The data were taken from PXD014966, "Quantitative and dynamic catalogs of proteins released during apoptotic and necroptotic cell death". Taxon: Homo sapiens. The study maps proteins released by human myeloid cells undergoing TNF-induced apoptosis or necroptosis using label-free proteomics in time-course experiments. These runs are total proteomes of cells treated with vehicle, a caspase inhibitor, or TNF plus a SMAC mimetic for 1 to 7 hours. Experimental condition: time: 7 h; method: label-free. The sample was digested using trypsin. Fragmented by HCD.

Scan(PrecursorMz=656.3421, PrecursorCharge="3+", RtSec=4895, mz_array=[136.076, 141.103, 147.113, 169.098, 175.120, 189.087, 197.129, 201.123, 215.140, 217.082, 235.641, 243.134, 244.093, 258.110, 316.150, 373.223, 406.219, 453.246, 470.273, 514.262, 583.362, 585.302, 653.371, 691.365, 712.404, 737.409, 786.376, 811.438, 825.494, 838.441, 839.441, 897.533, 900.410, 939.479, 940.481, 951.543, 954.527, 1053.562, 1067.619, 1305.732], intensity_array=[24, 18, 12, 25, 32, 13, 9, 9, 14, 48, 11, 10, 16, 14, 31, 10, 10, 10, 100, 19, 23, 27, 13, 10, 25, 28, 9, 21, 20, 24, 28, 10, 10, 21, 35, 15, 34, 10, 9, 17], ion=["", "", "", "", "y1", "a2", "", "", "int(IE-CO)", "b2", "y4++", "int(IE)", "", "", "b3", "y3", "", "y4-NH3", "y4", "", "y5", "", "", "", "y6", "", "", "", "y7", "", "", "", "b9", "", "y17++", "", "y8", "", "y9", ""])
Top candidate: SEVIGDGNQIEIEIPPTR
Est. probability: 0.99
PTMs: none | Molecular formula: C84H139N23O31 | Theoretical neutral mass: 1966.0007 Da | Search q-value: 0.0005 | Source protein: Phenylalanine--tRNA ligase beta subunit (FARSB, Q9NSD9) | Position in protein: 338-355 | Protein's organism: Homo sapiens | Neutral mass: 1966.004 Da | Order not shown by the fragments: I4-Q9, P16-T17